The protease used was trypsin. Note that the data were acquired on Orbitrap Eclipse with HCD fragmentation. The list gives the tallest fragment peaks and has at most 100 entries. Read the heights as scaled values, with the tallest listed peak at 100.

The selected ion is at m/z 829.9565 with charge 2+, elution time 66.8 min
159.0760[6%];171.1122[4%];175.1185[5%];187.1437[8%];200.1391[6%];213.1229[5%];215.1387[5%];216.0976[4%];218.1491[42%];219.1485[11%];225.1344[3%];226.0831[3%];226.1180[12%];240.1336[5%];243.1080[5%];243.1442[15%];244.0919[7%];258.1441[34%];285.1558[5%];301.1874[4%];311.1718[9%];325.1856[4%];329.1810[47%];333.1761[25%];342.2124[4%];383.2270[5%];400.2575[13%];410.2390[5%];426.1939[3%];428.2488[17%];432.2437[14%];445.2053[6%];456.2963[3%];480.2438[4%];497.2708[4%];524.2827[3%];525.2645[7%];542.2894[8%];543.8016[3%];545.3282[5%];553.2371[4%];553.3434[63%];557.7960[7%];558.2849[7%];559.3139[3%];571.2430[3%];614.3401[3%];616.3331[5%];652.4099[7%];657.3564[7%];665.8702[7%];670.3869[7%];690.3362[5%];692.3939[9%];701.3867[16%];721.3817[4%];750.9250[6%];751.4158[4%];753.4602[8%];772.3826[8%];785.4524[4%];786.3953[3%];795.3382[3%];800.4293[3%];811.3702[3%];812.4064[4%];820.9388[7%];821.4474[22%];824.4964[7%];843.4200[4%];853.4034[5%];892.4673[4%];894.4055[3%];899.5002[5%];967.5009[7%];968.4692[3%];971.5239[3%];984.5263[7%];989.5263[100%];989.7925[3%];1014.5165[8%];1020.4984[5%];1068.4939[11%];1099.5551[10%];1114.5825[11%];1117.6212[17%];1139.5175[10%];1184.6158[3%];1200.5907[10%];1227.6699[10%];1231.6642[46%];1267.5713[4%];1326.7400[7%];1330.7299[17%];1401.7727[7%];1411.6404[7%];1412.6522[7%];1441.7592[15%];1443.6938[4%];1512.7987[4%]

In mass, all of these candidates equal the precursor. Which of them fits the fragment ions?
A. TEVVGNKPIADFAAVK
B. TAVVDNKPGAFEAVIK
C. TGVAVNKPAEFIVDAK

C fits best. In terms of matched b and y ions, the counts are 2 for A, 1 for B and 30 for C.

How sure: 99%
Fragment ions:
y9	989.53
b4	329.18
y11	1231.66
y2	218.15
b3	258.14
y3	333.18
b5	428.25
y10	1117.62
y12	1330.73
y13 2+	701.39
int(NK)	243.14
b14	1441.76
y4	432.24
b11	1114.58
b12	1227.67
y6	692.39
b4-H2O	311.17
b6	542.29
b6-NH3	525.26
b7	670.39
y12 2+	665.87
b11 2+	557.80
y13	1401.77
b13	1326.74
y12-NH3 2+	657.36
y14 2+	750.93
int(PAEF)	445.21
y2-H2O	200.14
b2	159.08
b5-H2O	410.24
y5	545.33
int(AVN)	285.16
y11 2+	616.33
b3-H2O	240.13
b15	1512.80
int(VNK)	342.21
a4	301.19
b14 2+	721.38
int(VA)	171.11
y8	892.47
y10 2+	559.31
y9-H2O	971.52
b12 2+	614.34
b6-H2O	524.28
Likely also present: TLNETDC[Carbamidomethyl]ATVPPAIR (2+, m/z 829.41): y1 175.12, b2 215.14, y5 553.34, y6 652.41, y7 753.46, y8 824.50, y9 984.53, y10 1099.56, y13 1443.69